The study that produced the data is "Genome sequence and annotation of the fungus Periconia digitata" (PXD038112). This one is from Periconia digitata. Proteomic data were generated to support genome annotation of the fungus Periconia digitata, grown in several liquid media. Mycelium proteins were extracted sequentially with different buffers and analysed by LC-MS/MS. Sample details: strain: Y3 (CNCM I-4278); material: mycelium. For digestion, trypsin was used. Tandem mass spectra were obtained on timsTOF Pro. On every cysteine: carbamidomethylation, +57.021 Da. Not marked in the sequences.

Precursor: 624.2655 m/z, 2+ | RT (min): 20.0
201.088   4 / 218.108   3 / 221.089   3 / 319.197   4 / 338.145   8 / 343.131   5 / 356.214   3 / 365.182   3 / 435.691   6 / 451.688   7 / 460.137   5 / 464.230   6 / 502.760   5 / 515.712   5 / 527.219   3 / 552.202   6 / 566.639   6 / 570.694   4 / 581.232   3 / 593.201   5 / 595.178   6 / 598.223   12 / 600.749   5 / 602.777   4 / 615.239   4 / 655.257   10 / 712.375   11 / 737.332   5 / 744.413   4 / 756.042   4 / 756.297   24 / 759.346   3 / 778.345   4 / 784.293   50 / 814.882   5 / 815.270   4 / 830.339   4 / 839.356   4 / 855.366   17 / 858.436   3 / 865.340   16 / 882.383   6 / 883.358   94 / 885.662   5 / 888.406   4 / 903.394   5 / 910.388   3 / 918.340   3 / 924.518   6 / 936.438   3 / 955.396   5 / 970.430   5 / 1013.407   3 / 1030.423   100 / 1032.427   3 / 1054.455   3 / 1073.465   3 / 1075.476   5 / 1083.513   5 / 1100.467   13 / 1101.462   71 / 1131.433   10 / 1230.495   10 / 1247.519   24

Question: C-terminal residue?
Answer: Glutamine, i.e. Q.

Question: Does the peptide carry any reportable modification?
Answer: No.

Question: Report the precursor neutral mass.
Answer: 1246.516 Da, i.e. (m/z − 1.00728) × 2.

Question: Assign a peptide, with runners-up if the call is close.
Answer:
- EAHMEGEVFAQ (98%)

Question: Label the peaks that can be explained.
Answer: b2 = 201.088 | b3 = 338.145 | y3 = 365.182 | b9++ = 515.712 | b5 = 598.223 | b6 = 655.257 | a7 = 756.297 | b7 = 784.293 | a8 = 855.366 | b8-H2O = 865.340 | b8 = 883.358 | y8 = 910.388 | b9 = 1030.423 | a10 = 1073.465 | y10-H2O = 1100.467 | b10 = 1101.462

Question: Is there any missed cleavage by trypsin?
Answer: Zero.

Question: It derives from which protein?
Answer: Class E vacuolar protein-sorting machinery protein HSE1 (PDIGIT_LOCUS4748, A0A9W4XNL9), residues 283 to 293.